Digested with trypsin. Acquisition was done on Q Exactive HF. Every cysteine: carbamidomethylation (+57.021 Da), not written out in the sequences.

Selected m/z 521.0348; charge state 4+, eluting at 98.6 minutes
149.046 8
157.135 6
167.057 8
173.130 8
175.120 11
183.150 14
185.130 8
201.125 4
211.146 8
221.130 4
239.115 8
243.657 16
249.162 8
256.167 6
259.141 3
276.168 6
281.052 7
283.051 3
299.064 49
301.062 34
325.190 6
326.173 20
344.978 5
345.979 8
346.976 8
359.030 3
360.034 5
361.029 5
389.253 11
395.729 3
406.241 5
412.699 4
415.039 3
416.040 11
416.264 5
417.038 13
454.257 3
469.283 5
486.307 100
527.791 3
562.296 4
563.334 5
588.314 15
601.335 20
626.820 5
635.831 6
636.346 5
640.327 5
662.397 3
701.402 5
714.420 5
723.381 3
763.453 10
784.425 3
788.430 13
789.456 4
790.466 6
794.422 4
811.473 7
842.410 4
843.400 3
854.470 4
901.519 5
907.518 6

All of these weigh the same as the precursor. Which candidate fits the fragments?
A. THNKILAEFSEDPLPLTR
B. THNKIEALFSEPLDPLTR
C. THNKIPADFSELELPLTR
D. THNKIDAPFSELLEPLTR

B, sequence THNKIEALFSEPLDPLTR.

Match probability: 99%
Interpreted peaks: {"y1": 175.12, "b2": 239.12, "y4^2": 243.66, "y2-17": 259.14, "y2": 276.17, "internal PLD": 326.17, "y3": 389.25, "y7^2": 406.24, "b8^2": 454.26, "y4-17": 469.28, "y4": 486.31, "b9^2": 527.79, "y5": 601.34, "b11-18^2": 626.82, "b11^2": 635.83, "b17^3": 636.35, "y6": 714.42, "b6": 723.38, "b7": 794.42, "y7": 811.47}